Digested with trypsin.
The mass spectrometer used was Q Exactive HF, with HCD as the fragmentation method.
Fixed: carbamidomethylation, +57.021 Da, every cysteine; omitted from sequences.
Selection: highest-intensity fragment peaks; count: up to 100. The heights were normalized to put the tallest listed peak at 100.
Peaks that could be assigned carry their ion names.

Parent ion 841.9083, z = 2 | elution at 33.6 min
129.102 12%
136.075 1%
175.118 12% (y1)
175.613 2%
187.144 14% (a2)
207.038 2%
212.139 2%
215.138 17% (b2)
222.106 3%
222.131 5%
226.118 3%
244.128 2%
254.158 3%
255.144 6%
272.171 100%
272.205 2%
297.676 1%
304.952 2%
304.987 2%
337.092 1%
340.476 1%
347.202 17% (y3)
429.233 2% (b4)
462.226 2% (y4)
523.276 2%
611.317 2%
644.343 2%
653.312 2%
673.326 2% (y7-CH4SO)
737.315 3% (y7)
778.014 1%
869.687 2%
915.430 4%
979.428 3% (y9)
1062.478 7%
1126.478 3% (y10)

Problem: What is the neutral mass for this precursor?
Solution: 1681.802 Da. Working: subtract the proton mass 1.00728 from the m/z, then multiply by 2.

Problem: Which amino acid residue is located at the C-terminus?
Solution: It is arginine (R).

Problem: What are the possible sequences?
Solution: TLVDKFNQGM(ox)AN(deam)TAR
Assignment confidence: 99%

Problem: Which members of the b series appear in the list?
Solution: b2 and b4.

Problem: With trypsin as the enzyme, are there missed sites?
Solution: The enzyme failed to cut after K5, giving a count of 1.

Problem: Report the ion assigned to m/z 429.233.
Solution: The peak at m/z 429.233 is assigned to b4, which represents the first 4 residues (TLVD), charge 1+.